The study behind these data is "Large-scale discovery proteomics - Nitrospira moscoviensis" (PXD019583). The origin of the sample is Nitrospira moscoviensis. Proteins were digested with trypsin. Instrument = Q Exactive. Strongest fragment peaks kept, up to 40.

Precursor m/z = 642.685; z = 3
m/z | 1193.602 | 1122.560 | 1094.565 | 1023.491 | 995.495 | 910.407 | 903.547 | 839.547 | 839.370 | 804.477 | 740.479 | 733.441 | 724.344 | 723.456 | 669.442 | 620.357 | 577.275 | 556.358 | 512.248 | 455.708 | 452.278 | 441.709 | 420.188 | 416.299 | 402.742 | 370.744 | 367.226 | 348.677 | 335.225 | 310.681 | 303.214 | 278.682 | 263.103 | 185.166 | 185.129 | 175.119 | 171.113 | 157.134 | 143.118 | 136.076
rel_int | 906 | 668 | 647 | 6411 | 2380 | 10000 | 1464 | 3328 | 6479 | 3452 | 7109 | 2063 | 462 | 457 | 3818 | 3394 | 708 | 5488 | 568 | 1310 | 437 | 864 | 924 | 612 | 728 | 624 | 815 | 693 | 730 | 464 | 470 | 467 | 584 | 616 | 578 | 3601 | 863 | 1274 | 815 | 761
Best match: SARDFFDALVALGM(ox)LKR
Probability: 0.99
Elemental formula: C86H140N24O24S
Theoretical neutral mass: 1925.0193 Da
Intensity explained: 96%
Bond coverage: 11 of 16
Protein match: Tetracenomycin polyketide synthesis 8-O-methyl transferase TcmO (tcmO, A0A0K2GC41)
Protein's organism: Nitrospira moscoviensis
Precursor neutral mass: 1925.033 Da
Residues whose order the peaks leave open: S1-F5, G13-M14
Fragment assignments: int(VA-CO) 143.12; int(AL-CO) 157.13; int(VA) 171.11; y(1) 175.12; int(AL) 185.13; int(DF) 263.10; y(5)-CH4SO 2+ 278.68; y(2) 303.21; y(5) 2+ 310.68; y(6)-CH4SO 2+ 335.23; y(6) 2+ 367.23; y(7)-CH4SO 2+ 370.74; y(7) 2+ 402.74; y(3) 416.30; b(7) 2+ 420.19; y(8) 2+ 452.28; b(8) 2+ 455.71; b(9) 2+ 512.25; y(5)-CH4SO 556.36; b(5) 577.28; y(5) 620.36; y(6)-CH4SO 669.44; b(6) 724.34; y(6) 733.44; y(7)-CH4SO 740.48; y(7) 804.48; b(7) 839.37; y(8)-CH4SO 839.55; y(8) 903.55; b(8) 910.41; a(9) 995.50; b(9) 1023.49; a(10) 1094.57; b(10) 1122.56; b(11) 1193.60